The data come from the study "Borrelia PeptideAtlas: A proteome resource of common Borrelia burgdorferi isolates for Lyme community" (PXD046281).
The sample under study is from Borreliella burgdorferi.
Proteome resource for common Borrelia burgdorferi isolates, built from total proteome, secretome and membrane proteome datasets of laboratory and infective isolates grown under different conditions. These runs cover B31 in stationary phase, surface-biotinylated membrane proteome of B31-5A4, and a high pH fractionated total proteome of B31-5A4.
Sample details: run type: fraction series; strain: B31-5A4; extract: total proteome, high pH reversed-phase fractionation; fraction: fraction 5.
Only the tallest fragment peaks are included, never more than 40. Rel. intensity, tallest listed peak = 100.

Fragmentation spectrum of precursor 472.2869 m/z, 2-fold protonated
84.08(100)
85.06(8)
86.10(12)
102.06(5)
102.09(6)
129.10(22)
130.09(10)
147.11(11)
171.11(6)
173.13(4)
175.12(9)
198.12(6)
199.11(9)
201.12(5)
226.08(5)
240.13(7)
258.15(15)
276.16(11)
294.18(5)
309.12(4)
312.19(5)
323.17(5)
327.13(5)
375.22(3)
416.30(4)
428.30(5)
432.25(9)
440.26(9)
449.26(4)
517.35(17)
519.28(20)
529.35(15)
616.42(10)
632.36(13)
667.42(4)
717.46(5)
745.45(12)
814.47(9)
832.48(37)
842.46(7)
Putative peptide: [Acetyl]-RLKLN[Deamidated]EK [75%]; else [Acetyl]-RLKLNEK with an M+1 precursor [15%]
Neutral mass: 942.559 Da
Fragment annotation under the best match:
84.08(100) <imm(K-NH3)>
85.06(8) <none>
86.10(12) <imm(L/I)>
102.06(5) <imm(E)>
102.09(6) <none>
129.10(22) <y1-H2O>
130.09(10) <y1-NH3>
147.11(11) <y1>
171.11(6) <none>
173.13(4) <none>
175.12(9) <none>
198.12(6) <none>
199.11(9) <none>
201.12(5) <none>
226.08(5) <none>
240.13(7) <none>
258.15(15) <y2-H2O>
276.16(11) <y2>
294.18(5) <none>
309.12(4) <none>
312.19(5) <none>
323.17(5) <none>
327.13(5) <none>
375.22(3) <none>
416.30(4) <none>
428.30(5) <none>
432.25(9) <none>
440.26(9) <none>
449.26(4) <none>
517.35(17) <none>
519.28(20) <none>
529.35(15) <none>
616.42(10) <none>
632.36(13) <y5>
667.42(4) <none>
717.46(5) <none>
745.45(12) <y6>
814.47(9) <none>
832.48(37) <none>
842.46(7) <none>